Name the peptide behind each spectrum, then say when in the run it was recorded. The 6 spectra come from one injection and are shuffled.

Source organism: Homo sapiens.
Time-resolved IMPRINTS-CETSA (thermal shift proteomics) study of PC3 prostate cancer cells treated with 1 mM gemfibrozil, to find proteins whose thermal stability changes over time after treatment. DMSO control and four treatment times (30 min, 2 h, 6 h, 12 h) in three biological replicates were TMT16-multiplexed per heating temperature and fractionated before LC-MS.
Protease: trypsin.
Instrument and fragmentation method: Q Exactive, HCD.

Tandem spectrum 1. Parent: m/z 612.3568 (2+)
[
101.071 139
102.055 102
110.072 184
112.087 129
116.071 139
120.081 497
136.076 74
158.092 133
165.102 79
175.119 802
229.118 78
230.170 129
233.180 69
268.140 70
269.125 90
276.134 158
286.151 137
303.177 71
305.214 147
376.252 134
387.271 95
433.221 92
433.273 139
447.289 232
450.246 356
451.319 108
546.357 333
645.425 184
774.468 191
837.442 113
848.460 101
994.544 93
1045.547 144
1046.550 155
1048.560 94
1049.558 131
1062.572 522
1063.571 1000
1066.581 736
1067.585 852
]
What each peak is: 175.119 -> y1 | 303.177 -> y2 | 450.246 -> y3 | 848.460 -> y7 | 376.252 -> b1 | 447.289 -> b2 | 546.357 -> b3 | 645.425 -> b4 | 774.468 -> b5 | 158.092 -> y1-17 | 286.151 -> y2-17 | 433.221 -> y3-17 | 101.071 -> imm(Q) | 102.055 -> imm(E) | 112.087 -> imm(R-17) | 120.081 -> imm(F) | 305.214 -> cleaved tag
Best candidate: [TMTpro]-AAVVEFQR, probability 0.99
RT: 41.8 min

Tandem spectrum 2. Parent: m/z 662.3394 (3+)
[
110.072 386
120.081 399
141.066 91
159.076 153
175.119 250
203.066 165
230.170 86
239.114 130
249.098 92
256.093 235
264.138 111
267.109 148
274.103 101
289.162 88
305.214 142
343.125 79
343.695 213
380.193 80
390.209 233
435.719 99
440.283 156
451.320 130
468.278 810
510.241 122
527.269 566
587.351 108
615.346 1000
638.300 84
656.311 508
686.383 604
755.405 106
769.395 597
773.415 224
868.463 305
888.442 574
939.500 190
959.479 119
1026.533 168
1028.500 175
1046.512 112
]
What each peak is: 175.119 -> y1 | 289.162 -> y2 | 390.209 -> y3 | 527.269 -> y4 | 264.138 -> y4^2 | 656.311 -> y5 | 769.395 -> y6 | 868.463 -> y7 | 939.500 -> y8 | 1026.533 -> y9 | 468.278 -> b1 | 615.346 -> b2 | 686.383 -> b3 | 773.415 -> b4 | 888.442 -> b5 | 959.479 -> b6 | 1046.512 -> b7 | 510.241 -> y4-17 | 638.300 -> y5-18 | 755.405 -> b4-18 | 1028.500 -> b7-18 | 440.283 -> a1 | 587.351 -> a2 | 141.066 -> internal AS-18 | 159.076 -> internal AS | 203.066 -> internal SD | 239.114 -> internal HT | 249.098 -> internal EH-18 | 256.093 -> internal ASD-18 | 267.109 -> internal EH | 274.103 -> internal ASD | 380.193 -> internal IEH | 110.072 -> imm(H) | 120.081 -> imm(F) | 305.214 -> cleaved tag
Best candidate: [TMTpro]-YFASDASAVIEHTNR, probability 0.99
RT: 46.3 min

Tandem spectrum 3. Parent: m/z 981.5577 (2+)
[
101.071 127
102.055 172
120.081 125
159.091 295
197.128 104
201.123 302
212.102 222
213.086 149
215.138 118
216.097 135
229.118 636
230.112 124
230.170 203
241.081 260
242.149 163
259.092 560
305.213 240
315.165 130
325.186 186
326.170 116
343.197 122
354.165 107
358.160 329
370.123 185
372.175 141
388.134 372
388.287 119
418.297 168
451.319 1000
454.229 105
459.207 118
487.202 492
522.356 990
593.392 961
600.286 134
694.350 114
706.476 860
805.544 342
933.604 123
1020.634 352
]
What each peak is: 451.319 -> y1 | 522.356 -> y2 | 593.392 -> y3 | 706.476 -> y4 | 805.544 -> y5 | 933.604 -> y6 | 1020.634 -> y7 | 229.118 -> b2 | 358.160 -> b3 | 487.202 -> b4 | 600.286 -> b5 | 201.123 -> a2 | 459.207 -> a4 | 197.128 -> internal TL-18 | 212.102 -> internal QT-18 | 215.138 -> internal TL | 216.097 -> internal SQ | 230.112 -> internal QT | 241.081 -> internal EE-18 | 242.149 -> internal IQ | 259.092 -> internal EE | 315.165 -> internal SQV | 325.186 -> internal IQT-18 | 343.197 -> internal IQT | 354.165 -> internal EEI-18 | 370.123 -> internal EEE-18 | 372.175 -> internal EEI | 388.134 -> internal EEE | 101.071 -> imm(Q) | 102.055 -> imm(E) | 305.213 -> cleaved tag
Best candidate: VEEEIQTLSQVLAAK[TMTpro], probability 0.99
RT: 63.7 min

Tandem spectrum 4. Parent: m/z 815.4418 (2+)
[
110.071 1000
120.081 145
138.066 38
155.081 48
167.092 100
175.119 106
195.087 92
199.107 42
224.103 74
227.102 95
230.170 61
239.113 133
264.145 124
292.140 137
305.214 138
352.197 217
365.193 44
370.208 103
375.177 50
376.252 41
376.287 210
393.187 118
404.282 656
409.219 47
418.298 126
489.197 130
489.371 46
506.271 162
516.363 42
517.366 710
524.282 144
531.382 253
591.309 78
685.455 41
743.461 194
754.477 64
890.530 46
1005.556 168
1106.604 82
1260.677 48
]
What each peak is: 370.208 -> y3 | 524.282 -> y5 | 404.282 -> b1 | 517.366 -> b2 | 743.461 -> b4 | 890.530 -> b5 | 1005.556 -> b6 | 1106.604 -> b7 | 1260.677 -> b9 | 352.197 -> y3-18 | 409.219 -> y4-18 | 506.271 -> y5-18 | 376.287 -> a1 | 489.371 -> a2 | 155.081 -> internal PG | 167.092 -> internal GH-28 | 195.087 -> internal GH | 199.107 -> internal TP | 227.102 -> internal PE | 239.113 -> internal HT | 292.140 -> internal PGH | 393.187 -> internal TPGH | 489.197 -> internal PEFD | 110.071 -> imm(H) | 120.081 -> imm(F) | 305.214 -> cleaved tag
Best candidate: [TMTpro]-VLPEFDTPGHTL, probability 0.99
RT: 59.7 min

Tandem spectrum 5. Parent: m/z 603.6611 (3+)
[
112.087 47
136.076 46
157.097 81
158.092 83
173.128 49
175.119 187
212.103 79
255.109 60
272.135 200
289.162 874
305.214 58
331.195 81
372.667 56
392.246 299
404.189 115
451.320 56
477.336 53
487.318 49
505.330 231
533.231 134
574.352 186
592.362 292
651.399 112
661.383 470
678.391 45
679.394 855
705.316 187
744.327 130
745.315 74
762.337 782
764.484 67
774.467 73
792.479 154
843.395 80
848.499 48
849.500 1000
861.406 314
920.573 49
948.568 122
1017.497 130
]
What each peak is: 175.119 -> y1 | 289.162 -> y2 | 404.189 -> y3 | 533.231 -> y4 | 705.316 -> y6 | 762.337 -> y7 | 861.406 -> y8 | 1017.497 -> y10 | 392.246 -> b1 | 505.330 -> b2 | 592.362 -> b3 | 679.394 -> b4 | 792.479 -> b5 | 849.500 -> b6 | 948.568 -> b7 | 158.092 -> y1-17 | 272.135 -> y2-17 | 744.327 -> y7-18 | 745.315 -> y7-17 | 372.667 -> y7-18^2 | 843.395 -> y8-18 | 487.318 -> b2-18 | 574.352 -> b3-18 | 661.383 -> b4-18 | 774.467 -> b5-18 | 477.336 -> a2 | 651.399 -> a4 | 764.484 -> a5 | 920.573 -> a7 | 157.097 -> internal GV | 112.087 -> imm(R-17) | 305.214 -> cleaved tag
Best candidate: [TMTpro]-SISSIGVVGTAEDNR, probability 0.99
RT: 47.3 min

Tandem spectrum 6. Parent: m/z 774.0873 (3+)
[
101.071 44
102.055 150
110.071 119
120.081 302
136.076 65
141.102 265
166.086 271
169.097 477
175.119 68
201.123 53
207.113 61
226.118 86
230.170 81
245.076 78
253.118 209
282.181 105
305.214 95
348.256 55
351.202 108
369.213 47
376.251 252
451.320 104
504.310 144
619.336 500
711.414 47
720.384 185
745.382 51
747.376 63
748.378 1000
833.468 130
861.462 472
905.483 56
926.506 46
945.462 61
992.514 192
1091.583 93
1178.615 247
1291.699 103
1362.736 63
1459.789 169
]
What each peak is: 166.086 -> y1 | 253.118 -> y2 | 905.483 -> y8 | 992.514 -> y9 | 1091.583 -> y10 | 1178.615 -> y11 | 1291.699 -> y12 | 1362.736 -> y13 | 1459.789 -> y14 | 376.251 -> b1 | 504.310 -> b2 | 619.336 -> b3 | 748.378 -> b4 | 861.462 -> b5 | 348.256 -> a1 | 720.384 -> a4 | 833.468 -> a5 | 141.102 -> internal PA-28 | 169.097 -> internal PA | 201.123 -> internal LS | 226.118 -> internal PQ | 245.076 -> internal DE | 282.181 -> internal IPA | 369.213 -> internal PALS | 101.071 -> imm(Q) | 102.055 -> imm(E) | 120.081 -> imm(F) | 305.214 -> cleaved tag
Best candidate: [TMTpro]-AQDEIPALSVSRPQTGLSF, probability 0.99
RT: 63.3 min